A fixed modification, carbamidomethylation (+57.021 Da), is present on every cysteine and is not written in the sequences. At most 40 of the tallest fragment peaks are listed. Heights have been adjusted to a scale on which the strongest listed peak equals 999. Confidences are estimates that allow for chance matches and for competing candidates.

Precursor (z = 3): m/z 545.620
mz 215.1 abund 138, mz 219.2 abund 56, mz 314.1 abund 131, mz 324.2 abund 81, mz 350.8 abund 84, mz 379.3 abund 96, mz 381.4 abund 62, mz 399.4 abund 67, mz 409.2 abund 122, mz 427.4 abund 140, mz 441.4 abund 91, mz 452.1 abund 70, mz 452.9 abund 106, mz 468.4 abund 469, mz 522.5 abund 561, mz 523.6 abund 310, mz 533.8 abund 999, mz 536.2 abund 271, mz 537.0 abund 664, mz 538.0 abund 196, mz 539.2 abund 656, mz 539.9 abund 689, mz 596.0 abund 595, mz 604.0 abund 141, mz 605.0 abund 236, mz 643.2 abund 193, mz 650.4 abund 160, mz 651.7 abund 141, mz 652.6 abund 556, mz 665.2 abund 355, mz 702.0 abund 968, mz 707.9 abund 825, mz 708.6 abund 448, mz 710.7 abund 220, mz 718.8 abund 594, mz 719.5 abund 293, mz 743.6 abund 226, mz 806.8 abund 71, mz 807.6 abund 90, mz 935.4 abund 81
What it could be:
  VDVLICPTSPSTAFK: 90%
Chemical formula: C73H119N17O23S
Theoretical neutral mass: 1633.8385 Da
Explained peaks:
mz 215.1 abund 138 b2, mz 219.2 abund 56 n/a, mz 314.1 abund 131 b3, mz 324.2 abund 81 n/a, mz 350.8 abund 84 b6 2+, mz 379.3 abund 96 n/a, mz 381.4 abund 62 n/a, mz 399.4 abund 67 n/a, mz 409.2 abund 122 b4-H2O, mz 427.4 abund 140 b4, mz 441.4 abund 91 n/a, mz 452.1 abund 70 n/a, mz 452.9 abund 106 n/a, mz 468.4 abund 469 y9 2+, mz 522.5 abund 561 n/a, mz 523.6 abund 310 n/a, mz 533.8 abund 999 n/a, mz 536.2 abund 271 n/a, mz 537.0 abund 664 n/a, mz 538.0 abund 196 n/a, mz 539.2 abund 656 n/a, mz 539.9 abund 689 parent-H2O 3+, mz 596.0 abund 595 n/a, mz 604.0 abund 141 n/a, mz 605.0 abund 236 y11 2+, mz 643.2 abund 193 n/a, mz 650.4 abund 160 y6, mz 651.7 abund 141 n/a, mz 652.6 abund 556 n/a, mz 665.2 abund 355 n/a, mz 702.0 abund 968 n/a, mz 707.9 abund 825 n/a, mz 708.6 abund 448 n/a, mz 710.7 abund 220 y13 2+, mz 718.8 abund 594 n/a, mz 719.5 abund 293 n/a, mz 743.6 abund 226 n/a, mz 806.8 abund 71 n/a, mz 807.6 abund 90 n/a, mz 935.4 abund 81 y9

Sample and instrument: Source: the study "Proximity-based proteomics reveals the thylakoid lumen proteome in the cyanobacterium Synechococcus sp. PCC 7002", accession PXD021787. The study's record names Synechococcus sp. and Picosynechococcus sp. PCC 7002. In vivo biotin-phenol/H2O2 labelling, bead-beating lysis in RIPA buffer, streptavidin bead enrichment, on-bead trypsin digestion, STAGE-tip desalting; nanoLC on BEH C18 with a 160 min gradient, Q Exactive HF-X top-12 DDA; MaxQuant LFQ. Sample details: strain: PCC 7002; material: cells; medium: A+ medium, 37 °C, continuous light; treatment: biotin-phenol 2.5 mM 30 min then H2O2 10 mM 1 min (APEX2 labelling); extract: streptavidin enrichment of biotinylated proteins, on-bead trypsin digest. Protein digestion was performed with trypsin. For these measurements the instrument was Q Exactive HF-X. Expect fragment mass errors of up to 0.5 m/z.